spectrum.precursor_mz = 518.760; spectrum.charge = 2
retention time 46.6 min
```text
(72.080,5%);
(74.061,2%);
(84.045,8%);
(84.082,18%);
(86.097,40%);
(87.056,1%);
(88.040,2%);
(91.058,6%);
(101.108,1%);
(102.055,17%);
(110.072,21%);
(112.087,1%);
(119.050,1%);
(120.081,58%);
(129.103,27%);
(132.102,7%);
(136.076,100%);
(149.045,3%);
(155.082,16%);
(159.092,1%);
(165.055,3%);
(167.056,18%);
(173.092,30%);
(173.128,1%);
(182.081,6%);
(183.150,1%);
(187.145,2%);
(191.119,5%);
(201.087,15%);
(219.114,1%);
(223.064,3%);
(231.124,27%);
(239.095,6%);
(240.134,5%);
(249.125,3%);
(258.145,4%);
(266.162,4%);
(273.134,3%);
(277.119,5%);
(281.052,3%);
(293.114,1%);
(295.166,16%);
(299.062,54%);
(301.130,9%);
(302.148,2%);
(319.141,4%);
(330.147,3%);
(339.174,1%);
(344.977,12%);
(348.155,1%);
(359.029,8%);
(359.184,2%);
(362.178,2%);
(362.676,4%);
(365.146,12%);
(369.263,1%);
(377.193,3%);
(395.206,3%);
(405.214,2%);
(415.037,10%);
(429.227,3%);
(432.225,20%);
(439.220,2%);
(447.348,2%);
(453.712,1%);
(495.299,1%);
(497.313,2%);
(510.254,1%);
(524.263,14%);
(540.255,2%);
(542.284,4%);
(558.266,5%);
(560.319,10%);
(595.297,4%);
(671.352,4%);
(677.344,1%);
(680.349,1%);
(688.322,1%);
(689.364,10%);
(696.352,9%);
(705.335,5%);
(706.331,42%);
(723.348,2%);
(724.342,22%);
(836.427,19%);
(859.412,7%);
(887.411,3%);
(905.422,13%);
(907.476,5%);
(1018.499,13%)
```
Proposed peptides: {"EAFEKHYL": "99%"}
Chemical formula: C49H69N11O14
Calculated monoisotopic mass: 1035.5025 Da
Matched intensity: 58%
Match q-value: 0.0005
Protein: Trafficking protein particle complex subunit 10 (TRAPPC10, P48553)
Protein positions: 452-459
Precursor neutral mass: 1035.505 Da
Stretches of unproven order: none
Ion assignments: 136.076 (imm(Y)); 120.081 (imm(F)); 86.097 (imm(L/I)); 173.092 (a2); 724.342 (b6-18); 110.072 (imm(H)); 432.225 (y3); 836.427 (y6); 84.082 (imm(K-17)); 102.055 (a1); 295.166 (y2); 201.087 (b2); 905.422 (b7); 560.319 (y4); 689.364 (y5); 301.130 (internal HY); 84.045 (imm(E-18)); 132.102 (y1); 240.134 (internal EK-18); 558.266 (internal EKHY); 277.119 (internal FE); 907.476 (y7); 191.119 (internal AF-28); 671.352 (y5-18); 266.162 (internal KH); 362.676 (b6-18^2); 258.145 (internal EK); 377.193 (internal EKH-18); 273.134 (internal HY-28); 395.206 (internal EKH); 887.411 (b7-18); 429.227 (internal KHY); 249.125 (internal FE-28); 330.147 (b3-18); 405.214 (internal FEK); 101.108 (imm(K)); 219.114 (internal AF); 348.155 (b3)

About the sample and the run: Species of origin: Homo sapiens. The sample: extract: MHC class I immunoprecipitated peptides. The peptides under study were measured in the absence of a protease digestion step. The data come from orbitrap.